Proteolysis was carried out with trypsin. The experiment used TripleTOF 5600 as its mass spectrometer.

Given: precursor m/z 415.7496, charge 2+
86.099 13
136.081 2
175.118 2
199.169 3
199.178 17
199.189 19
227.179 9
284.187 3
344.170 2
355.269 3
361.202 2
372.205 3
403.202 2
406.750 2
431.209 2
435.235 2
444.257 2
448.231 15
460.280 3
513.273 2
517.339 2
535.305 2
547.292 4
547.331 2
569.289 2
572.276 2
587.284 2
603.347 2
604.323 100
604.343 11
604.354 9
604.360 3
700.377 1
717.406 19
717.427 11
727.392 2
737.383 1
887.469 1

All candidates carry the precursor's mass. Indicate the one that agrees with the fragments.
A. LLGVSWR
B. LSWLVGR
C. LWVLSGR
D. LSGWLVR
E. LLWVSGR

Option A.

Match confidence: almost certain, 99%
Ions assigned: L/I immonium at 86.099, y1 at 175.118, a2 at 199.178, b2 at 227.179, y2-17 at 344.170, y2 at 361.202, precursor-18(2+) at 406.750, y3-17 at 431.209, y3 at 448.231, y4 at 547.292, y5-17 at 587.284, y5 at 604.323, y6-17 at 700.377, y6 at 717.406